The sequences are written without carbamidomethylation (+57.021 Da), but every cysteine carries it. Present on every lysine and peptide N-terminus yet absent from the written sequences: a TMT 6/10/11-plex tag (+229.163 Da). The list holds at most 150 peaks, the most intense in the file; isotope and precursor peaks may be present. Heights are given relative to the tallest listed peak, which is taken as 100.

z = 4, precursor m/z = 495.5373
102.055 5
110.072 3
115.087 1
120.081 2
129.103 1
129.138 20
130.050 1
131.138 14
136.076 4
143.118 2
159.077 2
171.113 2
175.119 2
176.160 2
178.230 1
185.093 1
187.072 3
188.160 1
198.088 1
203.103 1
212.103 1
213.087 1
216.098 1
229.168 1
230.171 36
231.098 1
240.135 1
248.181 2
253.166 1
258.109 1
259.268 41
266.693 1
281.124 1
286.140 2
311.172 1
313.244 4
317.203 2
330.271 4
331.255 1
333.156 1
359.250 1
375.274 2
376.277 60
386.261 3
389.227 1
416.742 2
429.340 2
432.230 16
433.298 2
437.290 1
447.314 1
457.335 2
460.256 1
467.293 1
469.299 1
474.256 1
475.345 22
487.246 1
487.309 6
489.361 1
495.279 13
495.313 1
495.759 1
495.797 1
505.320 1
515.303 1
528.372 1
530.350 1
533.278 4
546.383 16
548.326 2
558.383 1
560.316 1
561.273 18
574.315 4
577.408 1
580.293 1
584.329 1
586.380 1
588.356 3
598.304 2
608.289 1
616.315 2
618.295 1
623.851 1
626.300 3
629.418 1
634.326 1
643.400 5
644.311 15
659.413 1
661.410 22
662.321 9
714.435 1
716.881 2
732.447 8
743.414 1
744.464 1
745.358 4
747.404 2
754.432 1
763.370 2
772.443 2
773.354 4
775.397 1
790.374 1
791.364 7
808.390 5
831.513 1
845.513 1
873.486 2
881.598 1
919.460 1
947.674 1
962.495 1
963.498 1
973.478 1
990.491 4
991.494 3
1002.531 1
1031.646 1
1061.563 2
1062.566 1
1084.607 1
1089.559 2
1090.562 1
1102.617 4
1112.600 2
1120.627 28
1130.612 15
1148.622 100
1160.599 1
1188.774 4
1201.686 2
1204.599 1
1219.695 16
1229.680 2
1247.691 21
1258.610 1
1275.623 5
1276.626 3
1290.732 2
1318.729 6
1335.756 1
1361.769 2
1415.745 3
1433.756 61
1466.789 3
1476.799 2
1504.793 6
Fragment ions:
102.055  immonium E
129.138  reporter
131.138  reporter
143.118  int VA-CO
159.077  int AD-CO
171.113  int VA
187.072  int AD
203.103  int ET-CO
213.087  int ET-H2O
230.171  whole tag
231.098  int ET
258.109  int ADA
286.140  int VAD
317.203  b1+
359.250  y1-NH3+
376.277  y1+
432.230  b2+
457.335  y2-H2O+
469.299  int EK-H2O
475.345  y2+
487.309  int EK
528.372  y3-H2O+
533.278  a3+
546.383  y3+
561.273  b3+
586.380  y7-NH3++
588.356  int TEK
634.326  a4+
643.400  y4-H2O+
644.311  b4-H2O+
659.413  y8++
661.410  y4+
662.321  b4+
714.435  y5-H2O+
732.447  y5+
763.370  a5+
773.354  b5-H2O+
791.364  b5+
831.513  y6+
1120.627  a6+
1130.612  b6-H2O+
1148.622  b6+
1188.774  y7+
1219.695  a7+
1229.680  b7-H2O+
1247.691  b7+
1290.732  a8+
1318.729  b8+
1415.745  b9-H2O+
1433.756  b9+
1476.799  a10+
1504.793  b10+
Peptide call: SDETEKVADAVK (confident)
Mods: only the fixed ones; Molecular formula: C77[13C]12H150N17[15N]3O29; Theoretical neutral mass: 1978.1191 Da; Share of listed intensity explained: 74%; Cleavages seen: 11 of 11; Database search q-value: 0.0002; Protein: Phosphate acetyltransferase (pta, P39646); Species: Bacillus subtilis; Neutral mass: 1978.120 Da

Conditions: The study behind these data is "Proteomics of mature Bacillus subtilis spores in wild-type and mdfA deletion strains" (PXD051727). Derived from Bacillus subtilis PY79. Protein cleavage by trypsin. Acquired on Orbitrap Fusion.